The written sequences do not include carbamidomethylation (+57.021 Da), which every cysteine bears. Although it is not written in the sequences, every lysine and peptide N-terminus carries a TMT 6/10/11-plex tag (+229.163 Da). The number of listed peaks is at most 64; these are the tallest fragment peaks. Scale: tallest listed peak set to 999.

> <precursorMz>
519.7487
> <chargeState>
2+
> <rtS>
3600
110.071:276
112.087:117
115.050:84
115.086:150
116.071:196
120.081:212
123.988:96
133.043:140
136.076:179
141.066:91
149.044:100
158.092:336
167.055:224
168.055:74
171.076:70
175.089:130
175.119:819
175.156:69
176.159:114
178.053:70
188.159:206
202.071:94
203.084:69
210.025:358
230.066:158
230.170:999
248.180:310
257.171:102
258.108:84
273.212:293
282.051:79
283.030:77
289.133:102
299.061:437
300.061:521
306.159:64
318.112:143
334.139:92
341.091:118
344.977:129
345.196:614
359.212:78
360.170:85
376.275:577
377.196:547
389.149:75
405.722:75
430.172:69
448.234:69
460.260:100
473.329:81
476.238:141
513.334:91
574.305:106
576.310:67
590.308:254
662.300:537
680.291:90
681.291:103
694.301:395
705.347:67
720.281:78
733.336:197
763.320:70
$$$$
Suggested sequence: N(+0.98)MADAMR - confident, 99%
Modifications: deamidation on N1
Calculated mass: 1037.4837 Da
Error: -0.8 ppm
Matched intensity: 42%
Backbone bonds with an ion: 5 of 6
Protein: ATP-citrate synthase (ACLY, P53396)
Location: 555-561
Organism: Homo sapiens
Measured neutral mass: 1037.483 Da
Order not shown by the fragments: A3-D4
Annotated peaks:
  112.087 imm. R-NH3
  158.092 y1-NH3
  175.119 y1
  230.170 intact tag
  258.108 internal-ADA
  289.133 y2-NH3
  306.159 y2
  318.112 internal-MAD
  345.196 b1
  360.170 y3-NH3
  377.196 y3
  389.149 internal-MADA
  476.238 b2
  662.300 b4
  694.301 y6
  705.347 a5
  733.336 b5

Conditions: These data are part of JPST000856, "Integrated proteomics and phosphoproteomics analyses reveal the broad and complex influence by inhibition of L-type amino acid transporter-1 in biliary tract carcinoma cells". Sample organism: Homo sapiens. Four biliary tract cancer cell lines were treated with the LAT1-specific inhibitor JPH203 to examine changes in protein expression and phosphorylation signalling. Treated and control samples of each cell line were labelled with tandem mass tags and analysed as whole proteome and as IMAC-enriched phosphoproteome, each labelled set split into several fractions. Conditions of this sample: strain: KKU-213; material: biliary tract cancer cells; extract: whole proteome. The protein sample was treated with trypsin for digestion. Recorded on Q Exactive.